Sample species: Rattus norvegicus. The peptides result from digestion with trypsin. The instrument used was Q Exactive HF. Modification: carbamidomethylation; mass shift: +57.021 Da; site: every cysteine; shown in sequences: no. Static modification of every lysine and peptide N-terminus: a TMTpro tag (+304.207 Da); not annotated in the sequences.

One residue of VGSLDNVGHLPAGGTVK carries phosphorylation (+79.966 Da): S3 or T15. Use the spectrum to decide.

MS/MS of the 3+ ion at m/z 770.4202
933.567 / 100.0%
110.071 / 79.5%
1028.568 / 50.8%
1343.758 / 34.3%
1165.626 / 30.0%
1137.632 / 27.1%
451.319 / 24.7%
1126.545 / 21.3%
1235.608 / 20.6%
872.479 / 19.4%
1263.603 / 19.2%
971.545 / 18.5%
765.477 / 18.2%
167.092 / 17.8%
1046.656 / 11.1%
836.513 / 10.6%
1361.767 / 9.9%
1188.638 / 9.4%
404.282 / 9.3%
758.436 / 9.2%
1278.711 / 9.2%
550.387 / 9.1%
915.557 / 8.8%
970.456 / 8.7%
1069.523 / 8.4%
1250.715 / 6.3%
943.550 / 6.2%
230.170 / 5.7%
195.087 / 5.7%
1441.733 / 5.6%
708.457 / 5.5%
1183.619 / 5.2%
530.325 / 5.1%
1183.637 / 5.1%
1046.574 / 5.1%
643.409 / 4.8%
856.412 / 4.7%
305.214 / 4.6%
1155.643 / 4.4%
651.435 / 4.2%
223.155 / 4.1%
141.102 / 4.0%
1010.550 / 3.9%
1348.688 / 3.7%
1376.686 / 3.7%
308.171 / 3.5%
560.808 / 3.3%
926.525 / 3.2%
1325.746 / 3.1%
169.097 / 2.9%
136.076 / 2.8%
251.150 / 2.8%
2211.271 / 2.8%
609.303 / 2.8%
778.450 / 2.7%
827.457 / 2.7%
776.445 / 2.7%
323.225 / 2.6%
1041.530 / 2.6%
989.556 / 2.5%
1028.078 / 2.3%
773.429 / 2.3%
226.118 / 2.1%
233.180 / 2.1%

Assigned site S3: VGS(ph)LDNVGHLPAGGTVK. Localization to S3 is in line with y7 at 933.567, b8 at 1126.545 and b9 at 1263.603; localization to T15 is not.

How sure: almost certain
Peak labels: imm(H) (110.07); PA-CO internal (141.10); GH-CO internal (167.09); PA internal (169.10); GH internal (195.09); HL-CO internal (223.16); PAG internal (226.12); HL internal (251.15); intact tag (305.21); GHL internal (308.17); b1 (404.28); y1 (451.32); b3-H3PO4 (530.33); y2 (550.39); b4-H3PO4 (643.41); y3 (651.44); y4 (708.46); b5-H3PO4 (758.44); y5 (765.48); y6 (836.51); b5 (856.41); b6-H3PO4 (872.48); y7-H2O (915.56); y7 (933.57); b6 (970.46); b7-H3PO4 (971.55); b8-H3PO4 (1028.57); a7 (1041.53); y8 (1046.66); b7 (1069.52); b8 (1126.55); b9-H3PO4 (1165.63); a9 (1235.61); b9 (1263.60); b10-H3PO4 (1278.71); a10 (1348.69); b10 (1376.69)